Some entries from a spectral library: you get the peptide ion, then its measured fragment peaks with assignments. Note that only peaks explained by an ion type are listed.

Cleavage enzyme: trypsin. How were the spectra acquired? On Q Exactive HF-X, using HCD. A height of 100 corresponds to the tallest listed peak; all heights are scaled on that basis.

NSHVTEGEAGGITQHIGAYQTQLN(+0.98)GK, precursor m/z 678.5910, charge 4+
'136.077': 100 [immonium Y], '854.375': 90 [b8], '893.970': 90 [y17 2+], '780.405': 68 [y14 2+], '1080.546': 64 [y10]
'204.137': 53 [y2], '661.365': 52 [y6], '438.216': 47 [b4], '201.126': 43 [int(VT)], '102.057': 42 [immonium E]
'187.074': 42 [int(EG)], '725.330': 41 [b7], '229.121': 40 [int(LN(+0.98))], '865.462': 36 [y16 2+], '929.491': 33 [y18 2+]
'1039.457': 30 [b11], '339.145': 28 [b3], '427.692': 27 [b8 2+], '668.308': 26 [b6], '665.850': 26 [y12 2+]
'319.164': 25 [y3], '432.251': 24 [y4], '110.073': 24 [immonium H], '1193.634': 23 [y11], '539.265': 20 [b5]
'789.423': 20 [y7], '367.177': 20 [int(TQH)], '772.396': 20 [y7-NH3]
Certainty: 0.99

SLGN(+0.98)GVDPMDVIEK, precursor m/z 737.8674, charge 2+
'173.131': 100 [a2], '831.438': 64 [y7], '946.467': 42 [y8], '201.126': 33 [b2], '1274.610': 24 [y12]
'147.115': 14 [y1], '258.148': 13 [b3], '129.104': 11 [y1-H2O], '1102.560': 10 [y10], '389.244': 10 [y3]
'488.314': 9 [y4], '1045.537': 8 [y9], '276.160': 7 [y2], '329.150': 7 [int(GN(+0.98)GV)], '1217.589': 7 [y11]
'230.080': 7 [int(GN(+0.98)G)], '102.057': 7 [immonium E], '443.200': 6 [int(VDPM)], '173.058': 6 [int(GN(+0.98))], '603.342': 6 [y5]
'130.088': 6 [y1-NH3], '243.137': 5 [int(IE)]
Certainty: 0.99

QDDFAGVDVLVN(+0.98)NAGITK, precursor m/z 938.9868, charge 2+
'718.382': 100 [y7], '603.354': 62 [y6], '1144.634': 61 [y11], '930.537': 52 [y9], '120.082': 50 [immonium F]
'1300.730': 50 [y13], '488.184': 46 [b4-H2O], '817.452': 46 [y8], '341.113': 40 [b3-H2O], '358.140': 40 [int(N(+0.98)NAG)]
'244.095': 31 [b2], '559.220': 30 [b5-H2O], '147.115': 29 [y1], '1371.768': 28 [y14], '616.244': 27 [b6-H2O]
'248.164': 26 [y2], '129.104': 24 [y1-H2O], '1029.603': 23 [y10], '418.272': 19 [y4], '489.309': 18 [y5]
'328.189': 17 [int(DVL)], '715.316': 16 [b7-H2O]
Certainty: 0.85